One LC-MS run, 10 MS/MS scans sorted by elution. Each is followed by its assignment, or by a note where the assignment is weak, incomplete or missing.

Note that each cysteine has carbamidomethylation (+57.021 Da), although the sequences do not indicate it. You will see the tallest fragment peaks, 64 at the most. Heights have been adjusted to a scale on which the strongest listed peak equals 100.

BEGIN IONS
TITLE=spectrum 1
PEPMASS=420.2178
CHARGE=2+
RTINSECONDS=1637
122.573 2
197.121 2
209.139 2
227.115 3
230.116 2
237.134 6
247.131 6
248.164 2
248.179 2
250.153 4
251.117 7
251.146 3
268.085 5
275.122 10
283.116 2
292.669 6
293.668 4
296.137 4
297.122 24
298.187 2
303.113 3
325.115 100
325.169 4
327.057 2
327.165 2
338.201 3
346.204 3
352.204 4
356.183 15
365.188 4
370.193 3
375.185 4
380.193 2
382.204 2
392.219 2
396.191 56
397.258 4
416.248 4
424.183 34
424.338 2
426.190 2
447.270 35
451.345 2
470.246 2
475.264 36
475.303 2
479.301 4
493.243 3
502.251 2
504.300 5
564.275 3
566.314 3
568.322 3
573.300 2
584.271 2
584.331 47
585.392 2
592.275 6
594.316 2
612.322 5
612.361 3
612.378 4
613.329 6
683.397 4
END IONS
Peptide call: (ac)-AFYPATK - low, 50%
Ions assigned: 248.164 -> y2, 396.191 -> a3, 416.248 -> y4, 424.183 -> b3, 592.275 -> b5

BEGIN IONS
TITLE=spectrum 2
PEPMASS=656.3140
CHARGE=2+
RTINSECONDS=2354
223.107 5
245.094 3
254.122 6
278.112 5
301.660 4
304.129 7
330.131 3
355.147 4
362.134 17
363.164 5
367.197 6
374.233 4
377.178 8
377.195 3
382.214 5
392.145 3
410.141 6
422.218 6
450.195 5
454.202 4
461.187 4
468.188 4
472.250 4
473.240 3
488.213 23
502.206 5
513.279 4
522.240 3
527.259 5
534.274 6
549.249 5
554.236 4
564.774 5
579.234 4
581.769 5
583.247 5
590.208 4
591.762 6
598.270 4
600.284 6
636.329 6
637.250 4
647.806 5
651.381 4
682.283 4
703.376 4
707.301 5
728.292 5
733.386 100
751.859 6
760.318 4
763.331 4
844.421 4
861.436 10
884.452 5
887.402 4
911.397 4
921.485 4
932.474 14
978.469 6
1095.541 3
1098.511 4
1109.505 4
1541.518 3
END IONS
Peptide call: ESYAQPFDQVK - high, 99%
Monoisotopic mass: 1310.6143 Da
Error: -0.6 ppm
Ions assigned: 362.134 -> b3-H2O, 363.164 -> int(YAQ), 367.197 -> y6^2+, 374.233 -> y3, 422.218 -> y7-H2O^2+, 450.195 -> int(SYAQ), 488.213 -> int(QPFD), 579.234 -> b5, 636.329 -> y5, 647.806 -> p-NH3^2+, 733.386 -> y6, 844.421 -> y7-NH3, 861.436 -> y7, 932.474 -> y8, 1095.541 -> y9

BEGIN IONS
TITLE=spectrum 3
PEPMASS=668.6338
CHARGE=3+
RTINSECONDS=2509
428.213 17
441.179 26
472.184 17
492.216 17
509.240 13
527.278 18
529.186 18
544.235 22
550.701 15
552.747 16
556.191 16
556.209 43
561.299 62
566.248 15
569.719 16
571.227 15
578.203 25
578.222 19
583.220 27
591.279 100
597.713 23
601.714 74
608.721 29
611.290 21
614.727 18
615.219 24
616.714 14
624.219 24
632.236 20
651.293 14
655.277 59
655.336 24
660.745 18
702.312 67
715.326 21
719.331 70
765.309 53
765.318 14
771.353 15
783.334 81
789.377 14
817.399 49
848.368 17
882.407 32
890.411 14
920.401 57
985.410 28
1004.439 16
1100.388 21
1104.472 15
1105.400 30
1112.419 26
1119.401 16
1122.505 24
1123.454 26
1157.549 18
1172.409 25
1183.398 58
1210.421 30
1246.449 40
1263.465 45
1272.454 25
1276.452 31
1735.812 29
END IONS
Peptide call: ADFKVDEDTTVQVDM(ox)M(ox)K - fairly high, 90%
Monoisotopic mass: 2002.8864 Da
Error: -3.4 ppm
Ions assigned: 441.179 -> y3, 552.747 -> b10-H2O^2+, 556.209 -> y4, 561.299 -> b5, 591.279 -> y5-CH4SO, 611.290 -> b11^2+, 655.277 -> y5, 765.318 -> y6-H2O, 783.334 -> y6, 882.407 -> y7, 920.401 -> b8, 1004.439 -> b9-NH3, 1104.472 -> b10-H2O, 1122.505 -> b10

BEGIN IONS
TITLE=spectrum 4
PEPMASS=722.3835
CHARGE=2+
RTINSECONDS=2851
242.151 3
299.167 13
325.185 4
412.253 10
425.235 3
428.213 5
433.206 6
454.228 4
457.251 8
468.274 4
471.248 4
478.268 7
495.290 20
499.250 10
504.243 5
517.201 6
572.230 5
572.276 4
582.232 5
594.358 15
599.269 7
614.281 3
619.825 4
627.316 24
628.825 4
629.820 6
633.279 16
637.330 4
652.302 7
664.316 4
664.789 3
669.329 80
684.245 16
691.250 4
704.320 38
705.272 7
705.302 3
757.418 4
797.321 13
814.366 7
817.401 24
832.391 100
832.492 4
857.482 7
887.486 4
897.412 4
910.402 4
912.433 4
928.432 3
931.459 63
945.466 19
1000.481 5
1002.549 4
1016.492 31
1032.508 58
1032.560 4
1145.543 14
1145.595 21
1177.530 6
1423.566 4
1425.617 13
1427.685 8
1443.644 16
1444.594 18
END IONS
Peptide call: AVQLTVYPDANPR - high, 99%
Monoisotopic mass: 1442.7518 Da
Error: +0.5 ppm
Ions assigned: 242.151 -> int(QL), 299.167 -> b3, 412.253 -> b4, 457.251 -> y4, 495.290 -> b5-H2O, 572.276 -> y5, 594.358 -> b6-H2O, 637.330 -> y11^2+, 652.302 -> y6-NH3, 669.329 -> y6, 757.418 -> b7-H2O, 832.391 -> y7, 931.459 -> y8, 1032.508 -> y9, 1145.595 -> y10

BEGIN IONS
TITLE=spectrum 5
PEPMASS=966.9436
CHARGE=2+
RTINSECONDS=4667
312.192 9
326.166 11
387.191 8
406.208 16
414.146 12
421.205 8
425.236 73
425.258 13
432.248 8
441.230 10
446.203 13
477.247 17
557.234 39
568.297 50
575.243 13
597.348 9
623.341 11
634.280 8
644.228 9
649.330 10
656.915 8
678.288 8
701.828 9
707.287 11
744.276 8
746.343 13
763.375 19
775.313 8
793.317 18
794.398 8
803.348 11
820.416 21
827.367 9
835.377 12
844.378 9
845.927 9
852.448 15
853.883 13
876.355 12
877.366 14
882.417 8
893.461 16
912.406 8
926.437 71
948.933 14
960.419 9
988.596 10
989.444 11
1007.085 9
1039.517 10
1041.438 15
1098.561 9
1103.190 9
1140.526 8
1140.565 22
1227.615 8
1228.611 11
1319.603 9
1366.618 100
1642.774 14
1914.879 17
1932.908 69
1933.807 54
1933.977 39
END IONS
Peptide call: NIMSEMSTIYNTAAVCK - high, 99%
Monoisotopic mass: 1931.8791 Da
Error: -3.3 ppm
Ions assigned: 406.208 -> y3, 446.203 -> b4, 477.247 -> y4, 557.234 -> b5-H2O, 575.243 -> b5, 649.330 -> y6, 746.343 -> y7-NH3, 763.375 -> y7, 775.313 -> b7-H2O, 793.317 -> b7, 844.378 -> y15-H2O^2+, 876.355 -> b8-H2O, 926.437 -> y8, 989.444 -> b9-H2O, 1039.517 -> y9, 1140.565 -> y10, 1227.615 -> y11, 1228.611 -> y11 iso1

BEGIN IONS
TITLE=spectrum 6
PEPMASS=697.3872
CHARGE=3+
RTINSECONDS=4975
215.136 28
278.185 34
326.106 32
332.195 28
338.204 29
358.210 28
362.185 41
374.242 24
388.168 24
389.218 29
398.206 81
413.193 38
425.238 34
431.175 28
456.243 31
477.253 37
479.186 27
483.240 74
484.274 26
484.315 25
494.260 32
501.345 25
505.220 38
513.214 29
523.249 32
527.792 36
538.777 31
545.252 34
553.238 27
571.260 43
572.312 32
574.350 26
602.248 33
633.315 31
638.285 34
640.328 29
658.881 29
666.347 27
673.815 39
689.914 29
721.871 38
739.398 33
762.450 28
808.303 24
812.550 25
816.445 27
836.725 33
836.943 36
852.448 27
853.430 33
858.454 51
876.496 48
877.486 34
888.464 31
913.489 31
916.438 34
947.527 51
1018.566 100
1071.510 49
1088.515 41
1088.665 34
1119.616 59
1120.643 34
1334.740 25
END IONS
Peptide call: EILSQSVTLTAANNFQILK - fairly high, 90%
Monoisotopic mass: 2089.1419 Da
Error: -1.0 ppm
Ions assigned: 215.136 -> a2, 338.204 -> b3-H2O, 389.218 -> int(FQI), 425.238 -> b4-H2O, 484.315 -> y4-NH3, 501.345 -> y4, 640.328 -> b6-H2O, 739.398 -> b7-H2O, 762.450 -> y6, 858.454 -> b8, 876.496 -> y7, 947.527 -> y8, 1018.566 -> y9, 1119.616 -> y10

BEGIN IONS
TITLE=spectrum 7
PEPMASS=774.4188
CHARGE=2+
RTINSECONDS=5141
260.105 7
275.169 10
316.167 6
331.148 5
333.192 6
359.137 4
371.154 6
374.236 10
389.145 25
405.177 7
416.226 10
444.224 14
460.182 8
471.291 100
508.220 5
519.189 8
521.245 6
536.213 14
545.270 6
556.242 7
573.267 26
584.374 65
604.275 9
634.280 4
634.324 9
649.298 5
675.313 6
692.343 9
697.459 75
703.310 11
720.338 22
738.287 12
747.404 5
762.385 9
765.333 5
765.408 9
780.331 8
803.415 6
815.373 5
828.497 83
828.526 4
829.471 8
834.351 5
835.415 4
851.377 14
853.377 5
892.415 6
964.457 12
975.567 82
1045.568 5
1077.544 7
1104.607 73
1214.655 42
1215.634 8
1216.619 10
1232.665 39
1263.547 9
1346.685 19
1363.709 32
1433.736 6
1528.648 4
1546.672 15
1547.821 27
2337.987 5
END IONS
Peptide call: LAMQEFMILPVGAK - high, 99%
Monoisotopic mass: 1546.8251 Da
Error: -1.4 ppm
Ions assigned: 260.105 -> int(MQ), 275.169 -> y3, 316.167 -> b3, 374.236 -> y4, 389.145 -> int(MQE), 405.177 -> int(QEF), 444.224 -> b4, 460.182 -> int(AMQE), 471.291 -> y5, 521.245 -> int(EFMI), 536.213 -> int(MQEF), 545.270 -> a5, 556.242 -> b5-NH3, 573.267 -> b5, 584.374 -> y6, 692.343 -> a6, 697.459 -> y7, 703.310 -> b6-NH3, 720.338 -> b6, 765.408 -> p-H2O^2+, 828.497 -> y8, 834.351 -> b7-NH3, 851.377 -> b7, 964.457 -> b8, 975.567 -> y9, 1077.544 -> b9, 1104.607 -> y10, 1214.655 -> y11-H2O, 1215.634 -> y11-NH3, 1232.665 -> y11, 1346.685 -> y12-NH3, 1363.709 -> y12, 1547.821 -> p

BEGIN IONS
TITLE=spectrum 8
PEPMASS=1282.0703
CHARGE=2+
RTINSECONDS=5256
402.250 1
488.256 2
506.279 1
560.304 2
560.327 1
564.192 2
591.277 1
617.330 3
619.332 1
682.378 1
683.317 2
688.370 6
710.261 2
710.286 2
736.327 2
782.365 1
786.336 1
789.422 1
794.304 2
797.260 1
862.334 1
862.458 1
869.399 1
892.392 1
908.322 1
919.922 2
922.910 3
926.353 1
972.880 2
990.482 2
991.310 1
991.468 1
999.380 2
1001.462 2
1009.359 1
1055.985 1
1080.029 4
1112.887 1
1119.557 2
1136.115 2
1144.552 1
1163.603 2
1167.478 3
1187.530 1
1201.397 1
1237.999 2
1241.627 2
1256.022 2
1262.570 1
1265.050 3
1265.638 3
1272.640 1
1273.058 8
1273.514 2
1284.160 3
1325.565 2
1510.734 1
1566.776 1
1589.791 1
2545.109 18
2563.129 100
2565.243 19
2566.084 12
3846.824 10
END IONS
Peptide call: DCMGVFTDAGLMFQSNTAGGTNIR - fairly high, 90%
Monoisotopic mass: 2562.1301 Da
Error: -1.6 ppm
Ions assigned: 402.250 -> y3, 560.304 -> y5, 617.330 -> y6, 688.370 -> y7, 710.261 -> b6, 789.422 -> y8, 908.322 -> b8-H2O, 926.353 -> b8, 990.482 -> y10, 1144.552 -> y22^2+, 1167.478 -> b11, 1265.638 -> y12, 1273.058 -> p-H2O^2+, 1566.776 -> y15, 2563.129 -> p

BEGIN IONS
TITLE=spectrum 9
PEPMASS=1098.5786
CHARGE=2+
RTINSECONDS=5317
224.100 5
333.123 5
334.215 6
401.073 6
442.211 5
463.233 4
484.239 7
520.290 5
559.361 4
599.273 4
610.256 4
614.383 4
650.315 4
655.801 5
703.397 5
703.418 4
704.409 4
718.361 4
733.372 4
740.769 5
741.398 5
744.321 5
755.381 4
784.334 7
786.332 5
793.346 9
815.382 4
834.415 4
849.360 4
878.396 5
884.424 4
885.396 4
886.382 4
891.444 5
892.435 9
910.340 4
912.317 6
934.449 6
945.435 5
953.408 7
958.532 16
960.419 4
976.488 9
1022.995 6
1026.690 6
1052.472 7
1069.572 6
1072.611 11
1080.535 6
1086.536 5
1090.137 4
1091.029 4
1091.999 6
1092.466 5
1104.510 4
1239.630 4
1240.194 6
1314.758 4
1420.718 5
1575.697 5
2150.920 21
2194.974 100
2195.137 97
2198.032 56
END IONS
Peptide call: GSPIEDADVQIIGNDITLVAR - low, 60%
Ions assigned: 224.100 -> b3-H2O, 484.239 -> b5, 559.361 -> y5, 599.273 -> b6, 958.532 -> y9

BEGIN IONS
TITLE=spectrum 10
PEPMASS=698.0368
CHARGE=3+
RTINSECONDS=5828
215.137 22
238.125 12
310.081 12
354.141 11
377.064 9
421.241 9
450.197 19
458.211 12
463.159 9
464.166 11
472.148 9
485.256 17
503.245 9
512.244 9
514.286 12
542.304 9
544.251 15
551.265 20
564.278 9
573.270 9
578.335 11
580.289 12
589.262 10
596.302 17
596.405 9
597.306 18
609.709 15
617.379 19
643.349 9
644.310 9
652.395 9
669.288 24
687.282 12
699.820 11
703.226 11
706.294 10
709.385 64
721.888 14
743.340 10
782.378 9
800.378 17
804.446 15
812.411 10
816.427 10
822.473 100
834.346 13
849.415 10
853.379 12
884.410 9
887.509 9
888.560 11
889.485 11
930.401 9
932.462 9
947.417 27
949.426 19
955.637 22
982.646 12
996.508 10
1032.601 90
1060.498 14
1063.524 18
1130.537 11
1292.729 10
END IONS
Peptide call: LELEWEM(ox)LPILITNYAK - fairly high, 90%
Monoisotopic mass: 2091.0962 Da
Error: -3.7 ppm
Ions assigned: 215.137 -> a2, 450.197 -> int(TNYA), 485.256 -> b4, 596.302 -> y5, 709.385 -> y6, 782.378 -> b6-H2O, 800.378 -> b6, 822.473 -> y7, 947.417 -> b7, 1032.601 -> y9, 1060.498 -> b8, 1292.729 -> y11

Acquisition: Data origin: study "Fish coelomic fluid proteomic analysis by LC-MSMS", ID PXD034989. The peptides result from digestion with trypsin. Instrument = timsTOF Pro.